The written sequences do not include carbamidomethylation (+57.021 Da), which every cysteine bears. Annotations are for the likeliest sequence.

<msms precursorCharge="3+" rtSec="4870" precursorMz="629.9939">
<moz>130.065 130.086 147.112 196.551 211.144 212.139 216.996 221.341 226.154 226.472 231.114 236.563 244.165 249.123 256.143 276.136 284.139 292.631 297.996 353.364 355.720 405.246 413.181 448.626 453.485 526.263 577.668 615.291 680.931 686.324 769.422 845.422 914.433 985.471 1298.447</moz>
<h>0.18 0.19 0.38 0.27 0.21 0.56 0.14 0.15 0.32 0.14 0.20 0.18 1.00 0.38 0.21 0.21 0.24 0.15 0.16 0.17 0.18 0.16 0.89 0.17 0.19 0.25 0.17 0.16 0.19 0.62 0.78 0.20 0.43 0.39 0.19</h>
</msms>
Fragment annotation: y1-NH3 130.086; y1 147.112; b2-CH4SO 212.139; y2-H2O 226.154; y2 244.165; b2 276.136; int PWE 413.181; int PWEI 526.263; y6 769.422
Likeliest peptide: KM(+15.99)PLKDDFQPWEIPK (prob. 90%)
Mods: oxidation on M2 | Chemical formula: C88H134N20O24S | Precursor mass error: -0.1 ppm | Bond coverage: 4 of 14 | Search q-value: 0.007 | From protein: Ependymin-2-like (LOC115590600, A0A671U283) | Position in protein: 99-113 | Neutral mass: 1886.960 Da

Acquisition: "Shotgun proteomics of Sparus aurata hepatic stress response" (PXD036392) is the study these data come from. Sample species: Sparus aurata. Experimental condition: material: liver; trial: overcrowding; time: 54 days. The peptides come from proteins digested with trypsin. MS used: Q Exactive.